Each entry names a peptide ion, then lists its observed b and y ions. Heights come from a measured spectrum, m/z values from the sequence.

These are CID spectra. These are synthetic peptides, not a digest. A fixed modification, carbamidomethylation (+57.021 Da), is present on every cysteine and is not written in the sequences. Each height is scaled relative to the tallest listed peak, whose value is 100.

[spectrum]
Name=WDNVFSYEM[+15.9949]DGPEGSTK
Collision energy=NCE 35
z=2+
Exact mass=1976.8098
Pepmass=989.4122
m/e          Relative [%] ion
--------------------------------------
302.114      3            b2
335.193      1            y3
392.214      11           y4
416.156      10           b3
469.200      1            y9++
515.225      18           b4
521.257      1            y5
615.253      1            y11++
618.309      12           y6
658.769      1            y12++
662.293      20           b5
675.331      49           y7
732.303      11           y13++
749.325      5            b6
781.838      1            y14++
790.358      19           y8
838.859      7            y15++
896.373      4            y16++
912.389      9            b7
937.393      26           y9
1041.431     5            b8
1066.436     48           y10
1188.467     6            b9
1229.499     41           y11
1303.494     26           b10
1316.531     100          y12
1360.515     5            b11
1457.568     1            b12
1463.599     83           y13
1562.668     6            y14
1586.610     11           b13
1643.632     2            b14
1676.711     2            y15
1730.664     3            b15
1791.738     1            y16
1831.712     2            b16

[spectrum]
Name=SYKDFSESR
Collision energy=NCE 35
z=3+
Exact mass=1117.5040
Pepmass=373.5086
m/e          Relative [%] ion
--------------------------------------
175.119      12           y1
190.102      1            b3++
196.100      1            y3++
239.616      12           y4++
247.616      2            b4++
251.103      15           b2
262.151      46           y2
313.151      3            y5++
321.150      10           b5++
364.666      33           b6++
370.664      1            y6++
379.198      1            b3
391.194      52           y3
429.187      11           b7++
434.712      100          y7++
472.703      7            b8++
478.226      18           y4
494.225      5            b4
516.243      18           y8++
625.294      1            y5
641.293      8            b5
728.325      2            b6
740.321      2            y6
857.368      1            b7

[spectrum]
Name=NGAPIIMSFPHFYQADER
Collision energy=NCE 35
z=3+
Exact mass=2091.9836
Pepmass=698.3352
m/e          Relative [%] ion
--------------------------------------
210.098      1            y3++
243.109      5            b3
304.162      1            y2
309.646      1            y5++
340.162      1            b4
391.177      1            y6++
419.188      1            y3
453.246      1            b5
490.226      1            y4
533.241      1            y8++
566.330      1            b6
581.767      2            y9++
583.295      1            b11++
618.284      25           y5
655.302      5            y10++
698.818      1            y11++
738.361      1            b13++
764.338      5            y12++
781.348      1            y6
784.402      8            b8
802.390      1            b14++
820.880      5            y13++
837.909      1            b15++
877.422      2            y14++
895.422      2            b16++
925.948      100          y15++
928.416      1            y7
931.471      1            b9
961.467      2            y16++
989.978      1            y17++
1028.523     1            b10
1065.475     1            y8
1162.528     1            y9
1165.582     1            b11
1309.596     1            y10
1396.628     1            y11

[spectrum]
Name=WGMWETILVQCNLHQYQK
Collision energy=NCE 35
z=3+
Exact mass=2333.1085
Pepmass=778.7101
m/e          Relative [%] ion
--------------------------------------
244.108      6            b2
275.171      1            y2
283.650      1            y4++
375.149      8            b3
438.235      4            y3
465.743      1            y7++
545.759      5            y8++
561.228      3            b4
566.293      4            y4
609.788      10           y9++
659.322      17           y10++
690.270      6            b5
703.352      6            y5
715.864      38           y11++
772.406      7            y12++
791.318      1            b6
816.436      4            y6
822.930      62           y13++
887.451      64           y14++
904.402      4            b7
930.479      4            y7
948.948      2            b15++
980.491      100          y15++
1017.486     3            b8
1030.479     2            b16++
1046.011     47           y16++
1074.522     41           y17++
1090.510     3            y8
1094.509     9            b17++
1116.555     2            b9
1218.568     2            y9
1244.613     1            b10
1317.637     1            y10
1430.721     1            y11
1631.771     1            b13

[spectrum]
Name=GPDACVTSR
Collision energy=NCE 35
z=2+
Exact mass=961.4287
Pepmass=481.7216
m/e          Relative [%] ion
--------------------------------------
155.081      7            b2
175.119      4            y1
231.637      1            y4++
262.151      20           y2
270.108      31           b3
311.652      3            y5++
341.146      37           b4
347.171      3            y6++
363.199      56           y3
404.685      4            y7++
453.211      25           y8++
462.267      48           y4
501.176      14           b5
600.245      20           b6
622.298      100          y5
693.335      50           y6
701.292      10           b7
788.324      3            b8
808.362      46           y7

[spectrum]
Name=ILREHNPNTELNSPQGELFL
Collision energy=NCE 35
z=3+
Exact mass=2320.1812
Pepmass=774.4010
m/e          Relative [%] ion
--------------------------------------
227.175      1            b2
279.170      39           y2
325.193      1            b5++
382.214      5            b6++
383.277      2            b3
392.254      11           y3
487.762      6            b8++
512.319      3            b4
521.297      3            y4
538.286      7            b9++
578.318      6            y5
602.807      24           b10++
649.378      7            b5
659.349      30           b11++
706.377      8            y6
716.371      100          b12++
759.887      56           b13++
763.421      21           b6
803.430      35           y7
808.413      4            b14++
860.474      3            b7
872.442      76           b15++
890.462      33           y8
900.953      21           b16++
905.442      3            y16++
969.963      4            y17++
974.517      7            b8
1004.505     17           y9
1048.014     6            y18++
1075.564     4            b9
1117.589     11           y10
1246.631     2            y11
1317.691     1            b11
1347.679     2            y12
1431.734     1            b12
1461.722     1            y13
1558.775     1            y14
1615.819     1            b14

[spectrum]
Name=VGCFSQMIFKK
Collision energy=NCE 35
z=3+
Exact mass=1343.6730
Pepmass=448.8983
m/e          Relative [%] ion
--------------------------------------
138.108      1            y2++
147.113      1            y1
157.097      3            b2
211.642      1            y3++
268.184      1            y4++
275.208      1            y2
317.128      4            b3
333.704      1            y5++
422.276      4            y3
441.249      4            y7++
464.196      1            b4
514.784      19           y8++
535.360      3            y4
551.228      1            b5
594.799      55           y9++
599.791      1            b10++
623.310      100          y10++
666.401      2            y5
679.287      2            b6
794.459      1            y6
810.327      1            b7
881.491      1            y7
923.411      1            b8
1028.560     1            y8
1070.480     1            b9

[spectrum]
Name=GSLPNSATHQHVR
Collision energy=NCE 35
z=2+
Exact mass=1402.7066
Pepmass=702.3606
m/e          Relative [%] ion
--------------------------------------
258.145      1            b3
274.187      2            y2
355.198      1            b4
389.209      1            y6++
411.246      11           y3
424.728      1            y7++
468.244      1            y8++
469.241      1            b5
525.265      1            y9++
539.305      14           y4
556.273      3            b6
573.792      100          y10++
615.305      2            b12++
627.310      2            b7
630.334      15           y11++
673.850      1            y12++
676.364      16           y5
728.357      1            b8
777.411      16           y6
848.449      10           y7
865.416      7            b9
935.481      8            y8
993.475      7            b10
1049.524     3            y9
1130.534     6            b11
1146.576     13           y10
1229.602     7            b12

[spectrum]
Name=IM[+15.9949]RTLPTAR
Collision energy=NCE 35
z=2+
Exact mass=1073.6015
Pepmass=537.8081
m/e          Relative [%] ion
--------------------------------------
175.119      53           y1
246.156      12           y2
261.127      10           b2
279.174      2            y5++
316.183      2            b5++
347.204      7            y3
364.710      4            b6++
407.748      47           y7++
415.234      41           b7++
417.228      37           b3
444.257      76           y4
450.752      17           b8++
481.266      30           y8++
518.276      17           b4
557.341      42           y5
631.360      55           b5
658.388      100          y6
728.412      8            b6
814.489      9            y7
829.460      22           b7
900.497      78           b8
961.525      3            y8

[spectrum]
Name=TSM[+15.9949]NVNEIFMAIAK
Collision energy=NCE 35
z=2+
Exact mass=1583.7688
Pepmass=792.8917
m/e          Relative [%] ion
--------------------------------------
331.234      10           y3
336.122      2            b3
397.236      1            y7++
402.271      15           y4
450.165      7            b4
533.312      27           y5
549.234      27           b5
568.313      7            y10++
625.334      3            y11++
663.277      9            b6
680.380      39           y6
698.852      53           y12++
742.368      13           y13++
793.464      1            y7
905.403      10           b8
922.507      20           y8
1036.550     100          y9
1052.472     7            b9
1135.618     13           y10
1183.512     9            b10
1249.661     22           y11
1254.549     6            b11
1367.633     14           b12
1396.696     2            y12
1438.671     7            b13